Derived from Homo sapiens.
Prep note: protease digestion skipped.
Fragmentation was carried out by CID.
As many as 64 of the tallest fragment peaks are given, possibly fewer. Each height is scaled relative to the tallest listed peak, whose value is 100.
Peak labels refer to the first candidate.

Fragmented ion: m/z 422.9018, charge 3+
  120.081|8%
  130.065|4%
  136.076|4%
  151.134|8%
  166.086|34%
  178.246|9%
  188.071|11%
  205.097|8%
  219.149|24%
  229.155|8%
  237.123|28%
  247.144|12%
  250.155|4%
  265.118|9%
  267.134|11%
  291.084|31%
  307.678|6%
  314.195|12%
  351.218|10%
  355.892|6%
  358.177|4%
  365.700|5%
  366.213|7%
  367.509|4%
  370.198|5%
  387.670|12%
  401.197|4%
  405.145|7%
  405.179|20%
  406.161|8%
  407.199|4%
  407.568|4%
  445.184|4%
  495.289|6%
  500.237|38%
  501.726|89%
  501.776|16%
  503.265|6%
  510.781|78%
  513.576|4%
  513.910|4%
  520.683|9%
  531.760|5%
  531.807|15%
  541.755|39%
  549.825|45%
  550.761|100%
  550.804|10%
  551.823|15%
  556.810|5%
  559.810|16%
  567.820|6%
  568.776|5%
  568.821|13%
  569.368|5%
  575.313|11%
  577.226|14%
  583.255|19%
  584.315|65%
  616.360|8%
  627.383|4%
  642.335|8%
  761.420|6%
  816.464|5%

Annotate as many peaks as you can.
510.781: y8(2+)
584.315: y9(2+)
219.149: a2
501.776: y8-H2O(2+)
531.807: b9(2+)
247.144: b2
575.313: y4
205.097: y1
120.081: imm. F
761.420: y6

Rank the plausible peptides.
VFMKSVKLEW
Assignment confidence: 99%
Not ruled out: nothing close

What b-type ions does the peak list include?
b2 and b9.

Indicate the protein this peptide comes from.
Pre-mRNA-processing factor 6 (PRPF6, O94906), residues 677 to 686.